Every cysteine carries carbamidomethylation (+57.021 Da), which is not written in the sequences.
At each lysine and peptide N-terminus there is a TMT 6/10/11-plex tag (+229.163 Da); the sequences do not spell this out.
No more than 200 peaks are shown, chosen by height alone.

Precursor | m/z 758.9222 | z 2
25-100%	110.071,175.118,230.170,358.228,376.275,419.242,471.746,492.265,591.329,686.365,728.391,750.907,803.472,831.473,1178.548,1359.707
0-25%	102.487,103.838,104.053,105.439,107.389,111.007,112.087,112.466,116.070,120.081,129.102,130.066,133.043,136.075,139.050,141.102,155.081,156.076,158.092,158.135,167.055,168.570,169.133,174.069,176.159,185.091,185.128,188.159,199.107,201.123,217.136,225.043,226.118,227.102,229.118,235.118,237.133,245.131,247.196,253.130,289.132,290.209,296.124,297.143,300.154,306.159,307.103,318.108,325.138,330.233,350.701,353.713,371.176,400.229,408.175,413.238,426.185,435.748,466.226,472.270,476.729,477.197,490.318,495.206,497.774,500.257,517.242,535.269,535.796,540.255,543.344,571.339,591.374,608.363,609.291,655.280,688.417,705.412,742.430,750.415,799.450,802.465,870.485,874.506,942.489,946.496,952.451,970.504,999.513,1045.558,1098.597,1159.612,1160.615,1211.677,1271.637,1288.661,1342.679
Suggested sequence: QNVDLALDLMR
Match confidence: 0.99
Modifications: only the fixed ones | Formula: C62[13C]4H114N17[15N]O20S | Calculated monoisotopic mass: 1515.8282 Da | Mass error: +1.1 ppm | Bonds covered: 9 of 10 | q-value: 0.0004 | Observed mass: 1515.830 Da | Residues the ladder does not order: L7-D8
Fragment ions: 104.053 [imm M], 112.087 [imm R-17], 158.092 [y1-17], 175.118 [y1], 230.170 [whole tag], 289.132 [y2-17], 300.154 [int DLA], 306.159 [y2], 330.233 [a1], 358.228 [b1], 413.238 [int DLAL], 419.242 [y3], 472.270 [b2], 517.242 [y4-17], 543.344 [a3], 571.339 [b3], 686.365 [b4], 799.450 [b5], 831.473 [y7], 870.485 [b6], 946.496 [y8], 1045.558 [y9], 1098.597 [b8], 1159.612 [y10], 1211.677 [b9]

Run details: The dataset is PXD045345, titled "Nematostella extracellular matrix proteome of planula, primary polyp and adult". The material is from Nematostella vectensis. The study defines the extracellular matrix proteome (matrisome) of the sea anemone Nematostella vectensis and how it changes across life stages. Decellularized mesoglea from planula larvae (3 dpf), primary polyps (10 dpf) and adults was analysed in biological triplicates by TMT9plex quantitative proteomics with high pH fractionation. The sample: material: decellularized mesoglea (extracellular matrix). Digestion: trypsin. The data come from Q Exactive.